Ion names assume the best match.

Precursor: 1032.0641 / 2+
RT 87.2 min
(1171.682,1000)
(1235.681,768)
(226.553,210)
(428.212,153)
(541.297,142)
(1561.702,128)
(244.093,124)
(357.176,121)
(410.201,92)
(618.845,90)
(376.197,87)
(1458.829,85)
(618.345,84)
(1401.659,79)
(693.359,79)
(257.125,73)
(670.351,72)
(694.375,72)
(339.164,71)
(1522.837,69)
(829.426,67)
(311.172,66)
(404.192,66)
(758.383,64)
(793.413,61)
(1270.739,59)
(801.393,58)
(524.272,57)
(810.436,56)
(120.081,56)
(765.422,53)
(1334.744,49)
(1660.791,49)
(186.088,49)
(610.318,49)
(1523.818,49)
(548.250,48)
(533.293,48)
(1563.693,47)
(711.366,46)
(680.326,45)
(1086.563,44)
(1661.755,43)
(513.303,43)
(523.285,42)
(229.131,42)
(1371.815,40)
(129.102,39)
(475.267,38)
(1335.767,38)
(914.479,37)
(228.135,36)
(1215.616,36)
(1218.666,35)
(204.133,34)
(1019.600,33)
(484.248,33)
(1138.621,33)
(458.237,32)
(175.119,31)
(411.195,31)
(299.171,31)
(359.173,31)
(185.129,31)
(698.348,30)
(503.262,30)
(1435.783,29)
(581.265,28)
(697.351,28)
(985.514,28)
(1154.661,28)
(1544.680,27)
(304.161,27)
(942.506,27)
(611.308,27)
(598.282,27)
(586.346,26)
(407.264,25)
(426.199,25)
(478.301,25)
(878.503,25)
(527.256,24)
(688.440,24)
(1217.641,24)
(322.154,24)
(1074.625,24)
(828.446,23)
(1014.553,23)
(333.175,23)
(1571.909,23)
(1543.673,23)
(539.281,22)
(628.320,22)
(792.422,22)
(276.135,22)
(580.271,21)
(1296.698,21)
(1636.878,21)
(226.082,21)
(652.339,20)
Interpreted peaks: y1 +R at 175.119, y2 +M[Oxidation] at 322.154, y4 +PE at 548.250, y6 +PL at 758.383, y7 +A at 829.426, y8 +I at 942.506, y10 +PV at 1138.621, y11 +P at 1235.681, y11²⁺ at 618.345, y12 +V at 1334.744, y13 +T at 1435.783, y14 +S at 1522.837, b2 +EN at 244.093, b3 +I at 357.176, b4 +A at 428.212, b5 +L at 541.297, b8 +STV at 828.446, y4-CH4SO at 484.248, y7-CH4SO at 765.422, y8-CH4SO at 878.503, y10-CH4SO at 1074.625, y11-CH4SO at 1171.682, y11-NH3 at 1218.666, y11-CH4SO²⁺ at 586.346, y14-CH4SO at 1458.829, y15-CH4SO at 1571.909, b2-H2O at 226.082, b3-H2O at 339.164, b4-H2O at 410.201, b5-H2O at 523.285, b5-NH3 at 524.272, b6-H2O at 610.318, b6-NH3 at 611.308, b7-H2O at 711.366, b8-H2O at 810.436, a5 at 513.303, int(NIA) at 299.171, int(PPVI) at 407.264, int(PPVIA) at 478.301, y11²⁺+i at 618.845
Putative IDs:
  ENIALSTVPPVIAPLPEM[Oxidation]R, 99%
Modified residues: oxidation on M18
Elemental formula: C92H155N23O28S
Intensity explained: 59%
Backbone bonds with an ion: 14 of 18
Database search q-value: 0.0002
Protein's organism: Fervidobacterium pennivorans
Neutral mass: 2062.114 Da
Stretches of unproven order: E1-N2, P10-V11, P14-L15, P16-E17

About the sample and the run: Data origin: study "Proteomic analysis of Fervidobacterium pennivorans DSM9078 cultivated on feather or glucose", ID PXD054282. Origin (species): Fervidobacterium pennivorans DSM 9078. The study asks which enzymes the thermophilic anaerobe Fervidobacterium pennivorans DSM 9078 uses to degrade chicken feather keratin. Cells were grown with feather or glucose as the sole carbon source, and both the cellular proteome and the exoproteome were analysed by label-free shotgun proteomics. Conditions of this sample: strain: DSM 9078; genome: CP003260. Peptides were produced with trypsin as the protease. Instrument: Orbitrap Exploris 480.